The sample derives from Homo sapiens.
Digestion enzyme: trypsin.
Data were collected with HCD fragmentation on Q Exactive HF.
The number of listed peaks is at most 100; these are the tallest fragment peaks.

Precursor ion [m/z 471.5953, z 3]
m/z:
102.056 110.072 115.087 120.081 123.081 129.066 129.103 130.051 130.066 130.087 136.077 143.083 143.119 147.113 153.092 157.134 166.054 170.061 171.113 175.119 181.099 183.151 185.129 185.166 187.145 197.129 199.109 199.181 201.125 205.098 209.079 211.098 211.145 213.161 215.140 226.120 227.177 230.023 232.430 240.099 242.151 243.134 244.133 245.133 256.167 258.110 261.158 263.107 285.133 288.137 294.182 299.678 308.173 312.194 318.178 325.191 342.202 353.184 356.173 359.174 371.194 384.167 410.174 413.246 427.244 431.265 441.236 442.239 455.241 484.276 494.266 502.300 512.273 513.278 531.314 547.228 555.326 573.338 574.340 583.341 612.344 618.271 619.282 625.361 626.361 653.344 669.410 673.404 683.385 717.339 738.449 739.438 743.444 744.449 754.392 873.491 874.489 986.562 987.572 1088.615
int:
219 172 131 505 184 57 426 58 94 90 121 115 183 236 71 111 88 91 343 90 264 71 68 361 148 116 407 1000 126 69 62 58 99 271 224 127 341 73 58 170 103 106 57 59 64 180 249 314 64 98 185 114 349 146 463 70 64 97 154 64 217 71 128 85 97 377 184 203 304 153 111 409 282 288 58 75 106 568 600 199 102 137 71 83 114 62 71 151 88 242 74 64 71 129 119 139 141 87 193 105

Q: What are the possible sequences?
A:
#1 VLEQLIVAHFPM(ox) [99%]

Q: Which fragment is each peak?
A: {"166.054": "y(1)", "263.107": "y(2)", "410.174": "y(3)", "547.228": "y(4)", "618.271": "y(5)", "717.339": "y(6)", "359.174": "y(6)^2", "213.161": "b(2)", "342.202": "b(3)", "583.341": "b(5)", "502.300": "b(9)^2", "199.109": "y(2)-CH4SO", "653.344": "y(6)-CH4SO", "986.562": "b(9)-NH3", "185.166": "a(2)", "102.056": "immonium E", "110.072": "immonium H", "120.081": "immonium F"}